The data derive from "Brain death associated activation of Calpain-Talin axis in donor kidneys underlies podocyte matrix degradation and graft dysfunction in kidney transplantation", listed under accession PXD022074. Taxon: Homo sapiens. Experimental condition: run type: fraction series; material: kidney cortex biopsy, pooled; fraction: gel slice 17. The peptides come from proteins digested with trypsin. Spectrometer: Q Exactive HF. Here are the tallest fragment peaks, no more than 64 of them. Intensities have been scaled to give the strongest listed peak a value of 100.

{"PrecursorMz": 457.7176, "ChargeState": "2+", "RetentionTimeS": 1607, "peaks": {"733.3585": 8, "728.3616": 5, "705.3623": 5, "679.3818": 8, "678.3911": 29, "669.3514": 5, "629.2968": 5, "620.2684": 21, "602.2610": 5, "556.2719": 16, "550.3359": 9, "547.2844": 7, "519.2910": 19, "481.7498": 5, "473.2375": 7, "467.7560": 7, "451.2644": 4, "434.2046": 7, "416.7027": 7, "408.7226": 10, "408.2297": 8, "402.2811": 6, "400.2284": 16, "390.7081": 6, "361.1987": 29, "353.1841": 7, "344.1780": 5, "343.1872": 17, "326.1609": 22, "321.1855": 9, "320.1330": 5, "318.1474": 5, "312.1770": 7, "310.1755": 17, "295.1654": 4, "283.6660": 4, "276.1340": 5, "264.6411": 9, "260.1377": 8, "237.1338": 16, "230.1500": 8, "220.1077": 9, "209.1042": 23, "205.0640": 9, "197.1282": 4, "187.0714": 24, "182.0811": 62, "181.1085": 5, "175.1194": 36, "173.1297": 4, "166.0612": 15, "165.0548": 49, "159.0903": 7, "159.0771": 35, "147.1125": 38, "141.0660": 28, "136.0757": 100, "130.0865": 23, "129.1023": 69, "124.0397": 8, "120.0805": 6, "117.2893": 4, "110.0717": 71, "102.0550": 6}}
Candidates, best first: {"GETKGM(ox)IY": "95%"}
Calculated mass: 913.4215 Da
Explained intensity: 30%
Bond coverage: 4 of 7
Taxon: Homo sapiens
Observed mass: 913.421 Da
Stretches of unproven order: G1-E2, T3-G5
Peak labels: 102.0550 = imm(E); 136.0757 = imm(Y); 159.0771 = a2; 182.0811 = y1; 187.0714 = b2; 295.1654 = y2; 318.1474 = internal-GM(ox)I; 434.2046 = internal-TKGM(ox); 473.2375 = b5; 556.2719 = b6-CH4SO; 602.2610 = b6-H2O; 620.2684 = b6; 705.3623 = a7; 728.3616 = y6; 733.3585 = b7